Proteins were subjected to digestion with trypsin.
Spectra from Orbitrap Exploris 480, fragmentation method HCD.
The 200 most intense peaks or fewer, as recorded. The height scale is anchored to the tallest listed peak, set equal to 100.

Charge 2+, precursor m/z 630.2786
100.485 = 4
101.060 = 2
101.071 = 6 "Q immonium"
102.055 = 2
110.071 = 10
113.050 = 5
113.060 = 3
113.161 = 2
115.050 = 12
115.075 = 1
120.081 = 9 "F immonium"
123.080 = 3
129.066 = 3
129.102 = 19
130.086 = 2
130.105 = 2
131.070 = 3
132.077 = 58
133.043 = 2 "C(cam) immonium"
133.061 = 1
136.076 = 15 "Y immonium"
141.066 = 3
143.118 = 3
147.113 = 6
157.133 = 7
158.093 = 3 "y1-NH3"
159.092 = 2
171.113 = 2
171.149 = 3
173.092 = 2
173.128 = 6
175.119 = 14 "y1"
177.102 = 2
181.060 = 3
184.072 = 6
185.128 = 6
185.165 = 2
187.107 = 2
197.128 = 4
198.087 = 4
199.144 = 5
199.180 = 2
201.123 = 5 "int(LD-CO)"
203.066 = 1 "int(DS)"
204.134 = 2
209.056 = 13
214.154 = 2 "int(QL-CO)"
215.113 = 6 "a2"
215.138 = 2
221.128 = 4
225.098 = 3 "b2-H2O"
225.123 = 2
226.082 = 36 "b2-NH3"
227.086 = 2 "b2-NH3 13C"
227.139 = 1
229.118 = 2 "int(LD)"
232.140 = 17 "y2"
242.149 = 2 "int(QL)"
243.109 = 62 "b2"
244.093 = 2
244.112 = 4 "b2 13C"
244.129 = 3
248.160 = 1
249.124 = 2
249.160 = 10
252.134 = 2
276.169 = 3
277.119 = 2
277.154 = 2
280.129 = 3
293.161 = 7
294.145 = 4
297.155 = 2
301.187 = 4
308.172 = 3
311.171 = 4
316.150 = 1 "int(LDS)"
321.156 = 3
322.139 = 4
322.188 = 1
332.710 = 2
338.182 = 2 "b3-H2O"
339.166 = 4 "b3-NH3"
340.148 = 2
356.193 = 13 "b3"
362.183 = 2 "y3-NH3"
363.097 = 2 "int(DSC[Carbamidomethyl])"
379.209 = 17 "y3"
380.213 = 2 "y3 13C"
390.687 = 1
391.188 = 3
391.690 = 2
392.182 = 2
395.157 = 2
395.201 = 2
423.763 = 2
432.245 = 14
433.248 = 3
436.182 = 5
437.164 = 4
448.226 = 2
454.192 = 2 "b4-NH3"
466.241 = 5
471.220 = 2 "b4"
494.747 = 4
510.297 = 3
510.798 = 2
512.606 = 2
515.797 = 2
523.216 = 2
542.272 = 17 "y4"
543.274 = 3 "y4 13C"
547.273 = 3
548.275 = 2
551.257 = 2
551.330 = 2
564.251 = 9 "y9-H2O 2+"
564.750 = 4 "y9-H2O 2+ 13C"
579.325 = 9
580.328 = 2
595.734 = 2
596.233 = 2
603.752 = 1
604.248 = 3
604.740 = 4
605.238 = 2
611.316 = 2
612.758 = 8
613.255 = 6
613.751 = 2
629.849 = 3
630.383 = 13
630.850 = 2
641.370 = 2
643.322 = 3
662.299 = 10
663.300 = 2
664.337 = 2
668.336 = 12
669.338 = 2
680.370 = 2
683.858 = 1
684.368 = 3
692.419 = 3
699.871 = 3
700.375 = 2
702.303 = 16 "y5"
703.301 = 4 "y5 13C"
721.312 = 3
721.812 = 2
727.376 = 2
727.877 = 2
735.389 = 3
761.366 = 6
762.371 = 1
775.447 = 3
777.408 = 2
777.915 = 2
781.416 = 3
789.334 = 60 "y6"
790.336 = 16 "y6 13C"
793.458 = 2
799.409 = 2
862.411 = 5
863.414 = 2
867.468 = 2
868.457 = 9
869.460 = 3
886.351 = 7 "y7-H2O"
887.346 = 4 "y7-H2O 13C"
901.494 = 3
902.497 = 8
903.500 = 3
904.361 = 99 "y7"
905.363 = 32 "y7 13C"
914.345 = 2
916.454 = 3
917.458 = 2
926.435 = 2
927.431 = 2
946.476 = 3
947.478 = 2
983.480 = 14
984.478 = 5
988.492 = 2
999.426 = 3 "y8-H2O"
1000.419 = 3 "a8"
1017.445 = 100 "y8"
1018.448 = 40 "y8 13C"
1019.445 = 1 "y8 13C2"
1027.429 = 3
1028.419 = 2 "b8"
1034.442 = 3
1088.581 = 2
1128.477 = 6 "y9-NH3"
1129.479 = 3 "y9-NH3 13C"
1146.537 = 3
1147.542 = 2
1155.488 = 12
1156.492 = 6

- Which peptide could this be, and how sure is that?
  NQLDSC[Carbamidomethyl]YFGR, probability 0.99

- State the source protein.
  Transport-associated protein (ScoT_52940, A0AA37C247, Streptomyces albidoflavus), residues 268 to 277 (shared; other genes: 3).

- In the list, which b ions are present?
  b2, b3, b4 and b8.

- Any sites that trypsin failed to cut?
  Zero missed sites.

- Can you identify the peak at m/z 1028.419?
  Ion: b8. m/z: 1028.419. Corresponds to the first 8 residues (NQLDSCYF), charge 1+.